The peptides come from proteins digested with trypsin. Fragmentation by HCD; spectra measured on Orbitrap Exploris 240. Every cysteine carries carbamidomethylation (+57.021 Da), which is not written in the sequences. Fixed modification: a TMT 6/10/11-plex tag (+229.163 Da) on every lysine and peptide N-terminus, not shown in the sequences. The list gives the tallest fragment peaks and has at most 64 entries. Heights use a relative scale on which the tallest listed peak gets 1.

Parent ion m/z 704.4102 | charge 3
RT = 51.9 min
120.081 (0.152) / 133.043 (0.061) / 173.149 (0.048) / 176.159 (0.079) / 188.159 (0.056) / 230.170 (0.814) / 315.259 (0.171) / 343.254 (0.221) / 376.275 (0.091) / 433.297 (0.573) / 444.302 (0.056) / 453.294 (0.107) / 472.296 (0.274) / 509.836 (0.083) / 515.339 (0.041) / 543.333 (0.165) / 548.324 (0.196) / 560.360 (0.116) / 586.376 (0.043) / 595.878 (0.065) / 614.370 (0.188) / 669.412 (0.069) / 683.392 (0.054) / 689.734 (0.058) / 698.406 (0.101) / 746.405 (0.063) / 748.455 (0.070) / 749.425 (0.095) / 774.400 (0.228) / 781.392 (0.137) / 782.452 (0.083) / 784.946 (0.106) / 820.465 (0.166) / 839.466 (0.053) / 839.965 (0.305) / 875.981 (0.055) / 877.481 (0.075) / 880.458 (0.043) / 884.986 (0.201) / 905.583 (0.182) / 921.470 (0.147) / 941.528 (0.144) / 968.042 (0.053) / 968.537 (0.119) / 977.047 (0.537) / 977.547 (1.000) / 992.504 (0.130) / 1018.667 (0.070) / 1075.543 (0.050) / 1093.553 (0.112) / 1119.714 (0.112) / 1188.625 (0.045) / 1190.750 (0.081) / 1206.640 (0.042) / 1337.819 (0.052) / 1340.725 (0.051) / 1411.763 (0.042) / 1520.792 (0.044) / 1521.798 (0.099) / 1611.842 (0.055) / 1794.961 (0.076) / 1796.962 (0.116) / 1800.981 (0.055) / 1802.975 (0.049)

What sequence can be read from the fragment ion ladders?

Converting the precursor at m/z 704.4102 (3+) to neutral mass gives 2110.209 Da.

y ladder as read from the C-terminus, with water plus a proton (19.018) as the base:
y1 376.275: +357.257 = K(+229.16)
y2 433.297: +57.022 = G
y3 548.324: +115.027 = D
y4 905.583: +357.259 = K(+229.16)
y5 1018.667: +113.084 = L/I
y6 1119.714: +101.047 = T
y7 1190.750: +71.036 = A
y8 1337.819: +147.069 = F
From: last y ion; to: whole peptide (MH+); difference: 773.40 = unidentified residues

b fragments, read from the N-terminus, starting with one proton (1.007):
b1 343.254: +342.247 = L/I with the terminal +229.16
b2 472.296: +129.042 = E
b3 543.333: +71.037 = A
b4 614.370: +71.037 = A
b5 774.400: +160.030 = C(+57.02)
b6 921.470: +147.070 = F
b7 992.504: +71.034 = A
b8 1093.553: +101.049 = T
b9 1206.640: +113.087 = L/I

Assigned peptide IEAACFATIKDGK, theoretical mass 2110.206 Da. Telling L from I takes more than these masses.

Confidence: 0.99
Annotation: 376.275: y1, 433.297: y2, 548.324: y3, 905.583: y4, 453.294: y4++, 1018.667: y5, 509.836: y5++, 1119.714: y6, 560.360: y6++, 1190.750: y7, 595.878: y7++, 1337.819: y8, 669.412: y8++, 749.425: y9++, 784.946: y10++, 820.465: y11++, 884.986: y12++, 343.254: b1, 472.296: b2, 543.333: b3, 614.370: b4, 774.400: b5, 921.470: b6, 992.504: b7, 1093.553: b8, 1206.640: b9, 782.452: b10++, 839.965: b11++, 875.981: y12-H2O++, 1075.543: b8-H2O, 1188.625: b9-H2O, 315.259: a1, 444.302: a2, 515.339: a3, 586.376: a4, 746.405: a5, 698.406: parent-H2O+++, 120.081: immonium F, 133.043: immonium C(cam), 230.170: intact tag